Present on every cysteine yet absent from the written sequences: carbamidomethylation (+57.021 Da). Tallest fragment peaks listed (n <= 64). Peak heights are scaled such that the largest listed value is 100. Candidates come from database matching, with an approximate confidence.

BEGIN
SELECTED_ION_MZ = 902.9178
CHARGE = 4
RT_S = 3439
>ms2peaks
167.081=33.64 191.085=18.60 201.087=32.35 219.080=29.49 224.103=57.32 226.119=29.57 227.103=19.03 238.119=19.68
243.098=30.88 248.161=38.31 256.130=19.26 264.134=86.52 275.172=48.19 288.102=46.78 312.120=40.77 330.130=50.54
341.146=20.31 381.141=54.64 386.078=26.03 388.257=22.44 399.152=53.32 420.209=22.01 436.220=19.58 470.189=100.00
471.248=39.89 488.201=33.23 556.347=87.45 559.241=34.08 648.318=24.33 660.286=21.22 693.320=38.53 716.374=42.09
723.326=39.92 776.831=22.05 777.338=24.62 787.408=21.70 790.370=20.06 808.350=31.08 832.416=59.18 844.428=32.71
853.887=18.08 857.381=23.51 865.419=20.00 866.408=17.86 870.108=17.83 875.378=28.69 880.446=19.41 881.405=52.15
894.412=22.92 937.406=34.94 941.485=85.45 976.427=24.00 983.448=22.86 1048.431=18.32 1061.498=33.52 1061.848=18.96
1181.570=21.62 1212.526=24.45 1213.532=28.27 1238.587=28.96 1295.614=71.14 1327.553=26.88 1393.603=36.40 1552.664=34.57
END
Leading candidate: PPSAAHTPFHQSPVEEKSEPQDFQEDSWGDTK (prob. 0.90)
Bonds covered: 8 of 31
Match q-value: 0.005
Organism: Mus musculus
Peptide ends: one end was not made by the enzyme
Annotation: {"248.161": "y2 +TK", "420.209": "y4 +GD", "693.320": "y6 +SW", "808.350": "y7 +D", "937.406": "y8 +E", "1212.526": "y10 +FQ", "1327.553": "y11 +D", "1552.664": "y13 +PQ", "776.831": "y13 2+", "1048.431": "y9-NH3", "264.134": "b3-H2O", "777.338": "y13 2+ M+1", "1213.532": "y10 M+1"}

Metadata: Sample from Mus musculus. Sample details: strain: C57; material: sensorimotor cortex homogenate; treatment: monomeric alpha-synuclein (control); time: 3 months post-injection; extract: phosphopeptide enrichment (PolyMAC). Digested with trypsin. Spectra from Orbitrap Fusion Lumos, fragmentation method HCD.